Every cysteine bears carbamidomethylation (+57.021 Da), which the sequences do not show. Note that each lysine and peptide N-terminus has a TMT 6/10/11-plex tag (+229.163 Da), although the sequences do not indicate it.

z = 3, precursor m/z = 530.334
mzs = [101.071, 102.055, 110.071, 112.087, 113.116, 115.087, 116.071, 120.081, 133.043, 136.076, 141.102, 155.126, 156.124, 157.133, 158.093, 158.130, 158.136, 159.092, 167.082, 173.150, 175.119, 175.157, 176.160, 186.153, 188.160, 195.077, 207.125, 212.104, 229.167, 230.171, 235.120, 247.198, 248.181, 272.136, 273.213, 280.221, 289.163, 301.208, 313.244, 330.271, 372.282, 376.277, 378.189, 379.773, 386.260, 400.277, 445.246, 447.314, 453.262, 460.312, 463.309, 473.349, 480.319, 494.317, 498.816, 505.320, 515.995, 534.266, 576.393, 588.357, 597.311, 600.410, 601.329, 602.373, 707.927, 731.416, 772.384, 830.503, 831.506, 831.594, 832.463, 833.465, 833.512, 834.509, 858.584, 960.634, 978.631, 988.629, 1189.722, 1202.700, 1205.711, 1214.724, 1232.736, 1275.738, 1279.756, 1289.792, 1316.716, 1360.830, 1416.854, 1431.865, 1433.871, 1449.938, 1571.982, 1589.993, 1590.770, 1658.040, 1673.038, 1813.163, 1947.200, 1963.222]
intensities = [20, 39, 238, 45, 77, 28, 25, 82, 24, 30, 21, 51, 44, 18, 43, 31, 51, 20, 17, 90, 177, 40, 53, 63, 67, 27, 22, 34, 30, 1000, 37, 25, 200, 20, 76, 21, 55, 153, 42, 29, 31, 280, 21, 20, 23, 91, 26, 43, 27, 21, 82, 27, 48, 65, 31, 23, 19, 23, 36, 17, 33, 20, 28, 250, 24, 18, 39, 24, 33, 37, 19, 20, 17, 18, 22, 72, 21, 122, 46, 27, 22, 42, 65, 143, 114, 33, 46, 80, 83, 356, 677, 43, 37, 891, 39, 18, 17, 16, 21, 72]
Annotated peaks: 376.277 = y1, 505.320 = y2, 602.373 = y3, 731.416 = y4, 832.463 = y5, 1189.722 = y6, 301.208 = b1, 400.277 = b2, 858.584 = b4, 494.317 = b5(2+), 273.213 = a1, 372.282 = a2, 102.055 = imm E, 230.171 = tag ion, 833.465 = y5 isotope
Candidate: AVKTEPEK
Certainty: 90%
Modifications: only the fixed ones
Elemental formula: C63[13C]12H128N13[15N]3O20
Calculated monoisotopic mass: 1587.9804 Da
Bond coverage: 7 of 7
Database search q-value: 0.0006
Taxon: Homo sapiens
Precursor neutral mass: 1587.980 Da
Order taken from the database: none

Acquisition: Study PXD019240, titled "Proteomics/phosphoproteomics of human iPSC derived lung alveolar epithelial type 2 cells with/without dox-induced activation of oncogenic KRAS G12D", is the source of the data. Taxon: Homo sapiens. Sample conditions: strain: iPSC line with NKX2-1 GFP and SFTPC tdTomato reporters; material: iPSC-derived alveolar epithelial type 2 cells; genotype: doxycycline-inducible KRAS G12D in AAVS1; extract: whole proteome; tmt mix: doxycycline vs vehicle. Enzymatic digestion was performed using trypsin. Measured on Q Exactive HF-X. Fragment peaks have been charge-reduced to 1+ wherever their charge could be determined.